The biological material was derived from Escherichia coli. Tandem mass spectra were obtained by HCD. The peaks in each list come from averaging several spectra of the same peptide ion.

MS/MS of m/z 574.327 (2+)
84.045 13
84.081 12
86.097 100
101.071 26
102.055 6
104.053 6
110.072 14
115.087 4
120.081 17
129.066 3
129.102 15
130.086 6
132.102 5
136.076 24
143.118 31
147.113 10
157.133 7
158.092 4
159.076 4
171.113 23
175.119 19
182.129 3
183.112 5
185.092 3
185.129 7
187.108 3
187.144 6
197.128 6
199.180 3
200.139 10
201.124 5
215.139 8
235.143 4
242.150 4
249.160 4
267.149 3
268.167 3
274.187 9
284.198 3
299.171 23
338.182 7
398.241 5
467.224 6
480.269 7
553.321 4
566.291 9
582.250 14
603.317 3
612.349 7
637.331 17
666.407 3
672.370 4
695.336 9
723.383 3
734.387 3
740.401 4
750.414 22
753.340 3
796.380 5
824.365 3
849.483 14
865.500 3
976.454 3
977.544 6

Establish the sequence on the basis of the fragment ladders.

Neutral mass 1146.639 Da (precursor m/z 574.327, 2+).

From a start of water plus a proton (19.018), the y ions read from the C-terminal end:
y1 175.119: +156.101 = R
y2 274.187: +99.068 = V
y4 566.291: +292.104 = possibly E + Y (order not shown)
y5 637.331: +71.040 = A
y6 750.414: +113.083 = L/I
y7 849.483: +99.069 = V
y8 977.544: +128.061 = Q
From the last y ion to the intact peptide (MH+): 170.10 = possibly A + V, or G + L/I (order not shown)

b series | from N-terminus | start H+ (1.007):
b2 171.113: +170.106 = possibly A + V, or G + L/I (order not shown)
b3 299.171: +128.058 = Q
b4 398.241: +99.070 = V

Together the steps give (170.106 Da)QVLA(292.104 Da)VR, with each open stretch written as its mass. I and L are not distinguished.

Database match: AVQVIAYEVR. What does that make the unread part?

170.106 Da is AV, whose residues add up to 170.106.
292.104 Da is YE, whose residues add up to 292.106.
The whole peptide comes to 1146.640 Da, against 1146.639 measured.

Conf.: 99%
Ions assigned:
immonium E-H2O	84.045
immonium L/I	86.097
immonium Q	101.071
immonium E	102.055
immonium Y	136.076
a2	143.118
int. IA-CO	157.133
y1-NH3	158.092
b2	171.113
y1	175.119
int. IA	185.129
y2	274.187
int. VIA	284.198
b3	299.171
b4	398.241
y8-H2O^2+	480.269
y4	566.291
y5	637.331
y6	750.414
y7	849.483
y8	977.544